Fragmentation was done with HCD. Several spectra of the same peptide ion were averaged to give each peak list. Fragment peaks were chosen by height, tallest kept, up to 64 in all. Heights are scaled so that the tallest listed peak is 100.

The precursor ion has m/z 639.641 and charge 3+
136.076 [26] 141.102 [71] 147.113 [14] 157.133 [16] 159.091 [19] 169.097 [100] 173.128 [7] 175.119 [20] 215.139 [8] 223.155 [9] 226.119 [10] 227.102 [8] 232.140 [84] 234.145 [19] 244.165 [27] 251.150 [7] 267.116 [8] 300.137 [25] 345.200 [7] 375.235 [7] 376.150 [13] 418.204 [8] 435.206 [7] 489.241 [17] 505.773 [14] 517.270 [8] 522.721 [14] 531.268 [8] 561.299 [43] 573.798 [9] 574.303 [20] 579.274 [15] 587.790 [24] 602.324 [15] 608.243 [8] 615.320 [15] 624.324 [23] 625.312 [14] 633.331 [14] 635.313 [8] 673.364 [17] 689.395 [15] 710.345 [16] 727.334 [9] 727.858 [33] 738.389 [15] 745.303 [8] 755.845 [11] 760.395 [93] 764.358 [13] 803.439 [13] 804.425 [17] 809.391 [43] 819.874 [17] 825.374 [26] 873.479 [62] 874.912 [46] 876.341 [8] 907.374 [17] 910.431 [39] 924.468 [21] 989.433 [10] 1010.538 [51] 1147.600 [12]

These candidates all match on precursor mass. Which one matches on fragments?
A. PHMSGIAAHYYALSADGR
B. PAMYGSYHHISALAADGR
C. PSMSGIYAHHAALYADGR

Answer: B

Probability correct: 99%
Labelled peaks: 175.119 is y1, 232.140 is y2, 418.204 is y4, 489.241 is y5, 602.324 is y6, 673.364 is y7, 760.395 is y8, 873.479 is y9, 1010.538 is y10, 505.773 is y10²⁺, 1147.600 is y11, 574.303 is y11²⁺, 727.858 is y14²⁺, 809.391 is y15²⁺, 874.912 is y16²⁺, 910.431 is y17²⁺, 169.097 is b2, 300.137 is b3, 907.374 is b8, 522.721 is b9²⁺, 141.102 is a2, 223.155 is internal HI-CO, 251.150 is internal HI, 136.076 is imm. Y